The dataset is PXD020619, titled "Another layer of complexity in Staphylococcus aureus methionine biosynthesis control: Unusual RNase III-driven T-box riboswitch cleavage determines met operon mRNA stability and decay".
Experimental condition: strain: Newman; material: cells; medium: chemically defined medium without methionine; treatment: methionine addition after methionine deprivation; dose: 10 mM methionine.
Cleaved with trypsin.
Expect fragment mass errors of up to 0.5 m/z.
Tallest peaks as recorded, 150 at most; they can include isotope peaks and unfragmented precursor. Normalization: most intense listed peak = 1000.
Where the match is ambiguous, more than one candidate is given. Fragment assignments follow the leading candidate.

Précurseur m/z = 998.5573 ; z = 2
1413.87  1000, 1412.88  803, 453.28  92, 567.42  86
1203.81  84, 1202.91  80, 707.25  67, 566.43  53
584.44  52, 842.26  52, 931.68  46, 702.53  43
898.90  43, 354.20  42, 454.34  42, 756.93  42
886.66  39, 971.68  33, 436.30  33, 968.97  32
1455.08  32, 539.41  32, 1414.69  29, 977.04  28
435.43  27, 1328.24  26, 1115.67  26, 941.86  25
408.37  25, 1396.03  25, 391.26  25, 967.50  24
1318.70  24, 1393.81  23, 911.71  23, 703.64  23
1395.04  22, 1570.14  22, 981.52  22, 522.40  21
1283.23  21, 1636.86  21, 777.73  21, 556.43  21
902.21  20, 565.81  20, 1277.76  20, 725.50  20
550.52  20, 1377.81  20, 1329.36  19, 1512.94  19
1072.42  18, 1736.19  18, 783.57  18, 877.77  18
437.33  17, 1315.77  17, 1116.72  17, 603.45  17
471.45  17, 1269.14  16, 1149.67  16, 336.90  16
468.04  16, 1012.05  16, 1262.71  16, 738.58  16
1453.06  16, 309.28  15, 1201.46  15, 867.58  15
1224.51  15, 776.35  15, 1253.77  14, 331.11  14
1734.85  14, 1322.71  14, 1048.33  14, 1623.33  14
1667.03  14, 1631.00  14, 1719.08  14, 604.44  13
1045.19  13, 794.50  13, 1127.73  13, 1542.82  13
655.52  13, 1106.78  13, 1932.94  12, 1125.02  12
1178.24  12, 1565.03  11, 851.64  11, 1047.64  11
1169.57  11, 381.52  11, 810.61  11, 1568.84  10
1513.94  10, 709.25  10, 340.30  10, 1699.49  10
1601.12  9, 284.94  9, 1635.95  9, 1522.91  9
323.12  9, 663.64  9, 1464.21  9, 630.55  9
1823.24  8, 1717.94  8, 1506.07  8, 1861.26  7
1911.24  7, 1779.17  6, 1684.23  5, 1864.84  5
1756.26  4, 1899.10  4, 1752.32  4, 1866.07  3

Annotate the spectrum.
y6 = 702.53, y8 +AI = 886.66, y10 +ND = 1115.67, y13 +PIS = 1412.88, y16++ +NGV = 842.26, b6 = 584.44, b14 = 1393.81, b6-H2O = 566.43, b6-NH3 = 567.42, a6 = 556.43, y6 M+1 = 703.64, y10 M+1 = 1116.72

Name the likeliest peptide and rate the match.
ISLNGVPISNDAIVELVSR
Certainty: 99%
Not ruled out: none

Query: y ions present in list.
y6, y8, y10, y13 and y16.